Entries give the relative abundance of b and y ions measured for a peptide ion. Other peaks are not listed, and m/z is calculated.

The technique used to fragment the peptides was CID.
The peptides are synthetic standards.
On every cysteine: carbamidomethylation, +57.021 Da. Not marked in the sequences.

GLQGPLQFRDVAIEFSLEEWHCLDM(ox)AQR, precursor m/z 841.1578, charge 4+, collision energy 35
299.171	2	b3
356.193	2	b4
521.250	5	y4
523.729	2	y8^2+
556.796	1	b10^2+
564.249	1	y13^3+
606.330	7	b11^2+
613.271	2	y14^3+
616.769	4	y9^2+
636.277	1	y5
641.849	8	b12^2+
656.286	1	y15^3+
681.290	6	y10^2+
694.388	5	b7
698.391	11	b13^2+
745.811	7	y11^2+
749.361	4	y6
762.912	7	b14^2+
802.353	12	y12^2+
818.413	5	b21^3+
845.869	2	y13^2+
871.757	1	b22^3+
879.962	4	b16^2+
890.081	14	y21^3+
909.392	4	y7
919.403	33	y14^2+
932.767	5	y22^3+
936.504	1	b17^2+
947.794	1	b24^3+
970.462	2	y23^3+
983.925	27	y15^2+
996.805	1	b25^3+
997.558	2	b9
1001.026	5	b18^2+
1002.813	49	y24^3+
1020.484	2	b26^3+
1021.820	100	y25^3+
1040.467	18	y16^2+
1046.451	2	y8
1063.171	1	b27^3+
1064.506	39	y26^3+
1065.547	52	b19^2+
1075.985	23	y17^2+
1112.585	2	b10
1125.520	2	y18^2+
1211.653	1	b11

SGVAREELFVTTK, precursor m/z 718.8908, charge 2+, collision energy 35
244.129	6	b3
248.160	11	y2
315.166	2	b4
349.208	26	y3
419.239	1	y7^2+
421.722	3	b8^2+
448.277	15	y4
471.267	7	b5
483.761	2	y8^2+
495.256	10	b9^2+
544.790	9	b10^2+
595.345	23	y5
597.330	25	y10^2+
600.310	8	b6
645.838	10	b12^2+
646.864	8	y11^2+
675.375	10	y12^2+
708.429	10	y6
729.353	16	b7
837.472	8	y7
842.437	34	b8
966.514	11	y8
989.505	59	b9
1088.573	100	b10
1122.615	1	y9
1189.621	33	b11
1193.652	14	y10
1290.669	23	b12
1292.721	1	y11

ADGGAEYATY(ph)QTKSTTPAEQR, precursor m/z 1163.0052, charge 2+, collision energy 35
432.220	3	y3
501.194	2	b6
503.257	2	y4
600.310	57	y5
664.257	4	b7
701.358	19	y6
735.294	3	b8
745.338	1	y12^2+
795.862	2	y13^2+
802.405	17	y7
831.380	4	y14^2+
836.342	3	b9
889.437	62	y8
912.912	14	y15^2+
977.433	3	y16^2+
1011.920	4	b19^2+
1012.952	4	y17^2+
1017.532	18	y9
1041.462	6	y18^2+
1069.973	100	y19^2+
1079.372	4	b10
1118.580	19	y10
1127.487	3	y20^2+
1207.430	4	b11
1246.639	14	y11
1308.478	4	b12
1436.573	7	b13
1489.668	10	y12
1523.605	2	b14
1590.716	15	y13
1624.653	2	b15
1661.753	11	y14
1725.700	5	b16
1824.816	4	y15
1893.790	1	b18

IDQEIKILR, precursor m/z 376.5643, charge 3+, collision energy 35
175.119	1	y1
201.147	4	y3^2+
229.118	7	b2
265.195	2	y4^2+
288.203	2	y2
321.737	14	y5^2+
357.177	3	b3
401.287	4	y3
450.287	37	y7^2+
486.219	5	b4
507.801	100	y8^2+

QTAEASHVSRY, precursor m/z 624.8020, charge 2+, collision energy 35
182.081	1	y1
230.114	7	b2
301.151	2	b3
331.174	3	y5^2+
338.182	26	y2
374.690	5	y6^2+
410.209	9	y7^2+
412.698	22	b8^2+
425.214	100	y3
430.193	11	b4
456.215	3	b9^2+
474.730	14	y8^2+
501.230	16	b5
510.249	41	y9^2+
524.283	46	y4
534.265	79	b10^2+
560.773	30	y10^2+
588.262	10	b6
661.342	46	y5
725.321	16	b7
748.374	65	y6
819.411	58	y7
824.390	38	b8
911.422	8	b9
948.453	28	y8
1019.490	31	y9
1120.538	2	y10

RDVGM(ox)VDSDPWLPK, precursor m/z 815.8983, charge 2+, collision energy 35
244.166	7	y2
272.135	2	b2
357.250	5	y3
543.329	1	y4
544.737	1	b10^2+
575.261	2	b5
637.777	19	b11^2+
640.382	89	y5
674.329	3	b6
680.334	2	y12^2+
694.319	5	b12^2+
737.848	2	y13^2+
742.846	3	b13^2+
755.409	2	y6
789.356	15	b7
842.441	8	y7
876.388	1	b8
957.468	1	y8
991.415	100	b9
1088.468	2	b10
1274.547	4	b11
1359.661	2	y12
1387.631	32	b12

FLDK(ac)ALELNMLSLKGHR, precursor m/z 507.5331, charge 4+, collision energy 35
175.119	2	y1
185.103	2	y3^2+
233.142	5	y6^3+
249.151	2	y4^2+
261.160	6	b2
305.693	1	y5^2+
309.168	6	b5^2+
314.517	3	y8^3+
349.209	17	y6^2+
352.531	3	y9^3+
365.710	27	b6^2+
369.199	3	y3
376.187	5	b3
390.225	31	y10^3+
405.751	22	y7^2+
430.232	27	b7^2+
433.240	12	y11^3+
471.271	46	y8^2+
486.774	18	b8^2+
494.613	7	y13^3+
497.294	2	y4
528.293	92	y9^2+
543.795	7	b9^2+
546.292	14	b4
551.315	5	y14^3+
572.652	2	b15^3+
584.835	95	y10^2+
589.658	24	y15^3+
609.315	6	b10^2+
610.378	4	y5
617.329	89	b5
618.338	25	b16^3+
627.352	3	y16^3+
649.356	100	y11^2+
665.857	5	b11^2+
697.410	4	y6
705.898	21	y12^2+
709.373	2	b12^2+
730.413	30	b6
741.417	2	y13^2+
765.915	1	b13^2+
829.963	1	b14^2+
859.456	35	b7
883.983	2	y15^2+
972.540	1	b8
1086.583	2	b9

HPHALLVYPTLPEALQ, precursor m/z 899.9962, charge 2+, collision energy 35
556.299	3	b5
557.293	22	y5
669.383	4	b6
670.377	5	y6
734.901	6	b13^2+
768.452	26	b7
770.420	51	b14^2+
826.962	100	b15^2+
831.467	2	y15^2+
868.477	29	y8
931.515	40	b8
1031.541	20	y9
1129.615	4	b10
1130.609	3	y10
1242.699	71	b11
1243.693	31	y11
1468.795	1	b13
1539.832	2	b14
1564.873	7	y14

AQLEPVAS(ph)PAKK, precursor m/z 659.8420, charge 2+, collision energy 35
200.103	17	b2
275.208	1	y2
313.187	18	b3
390.704	2	y7^2+
439.231	8	y8^2+
442.230	26	b4
443.298	17	y4
503.752	1	y9^2+
539.282	6	b5
560.294	18	y10^2+
586.789	2	b11^2+
624.323	4	y11^2+
638.351	7	b6
681.333	6	y6
709.388	8	b7
780.402	9	y7
876.386	3	b8
877.454	100	y8
1006.497	8	y9
1044.476	1	b10
1119.581	18	y10
1172.571	9	b11

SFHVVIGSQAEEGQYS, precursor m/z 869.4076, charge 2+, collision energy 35
269.113	4	y2
372.167	5	b3
397.172	2	y3
454.193	3	y4
471.235	9	b4
478.253	2	b9^2+
570.303	26	b5
578.293	2	b11^2+
583.236	8	y5
642.815	5	b12^2+
671.325	4	b13^2+
683.388	31	b6
712.278	8	y6
735.355	41	b14^2+
740.409	7	b7
752.357	6	y14^2+
783.316	8	y7
816.886	100	b15^2+
825.892	2	y15^2+
827.441	10	b8
911.374	4	y8
955.500	9	b9
998.406	4	y9
1026.537	18	b10
1055.428	25	y10
1155.579	29	b11
1168.512	26	y11
1267.580	5	y12
1284.622	26	b12
1341.643	6	b13
1469.702	17	b14

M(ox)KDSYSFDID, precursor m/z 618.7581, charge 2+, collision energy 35
247.129	13	y2
276.138	3	b2
362.156	6	y3
391.165	3	b3
438.184	2	b7^2+
478.197	6	b4
495.697	93	b8^2+
509.224	8	y4
545.240	3	y9^2+
552.239	100	b9^2+
596.256	81	y5
641.260	17	b5
728.292	12	b6
759.320	4	y6
846.352	2	y7
875.360	25	b7
961.379	4	y8
990.387	83	b8
1089.474	20	y9
1103.471	4	b9

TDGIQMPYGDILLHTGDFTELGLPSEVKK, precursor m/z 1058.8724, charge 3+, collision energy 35
515.246	1	b5
646.286	4	b6
674.380	1	y12^2+
687.404	6	y6
800.488	2	y7
810.928	2	y15^2+
857.509	5	y8
879.457	3	y16^2+
935.999	2	y17^2+
970.593	3	y9
987.967	1	b18^2+
992.541	3	y18^2+
1049.083	3	y19^2+
1099.636	1	y10
1106.597	2	y20^2+
1135.107	4	y21^2+
1159.554	2	b21^2+
1200.683	2	y11
1216.639	4	y22^2+
1244.607	2	b23^2+
1265.165	100	y23^2+
1330.686	36	y24^2+
1347.752	3	y12
1394.715	13	y25^2+
1479.768	2	y27^2+
1757.907	1	y16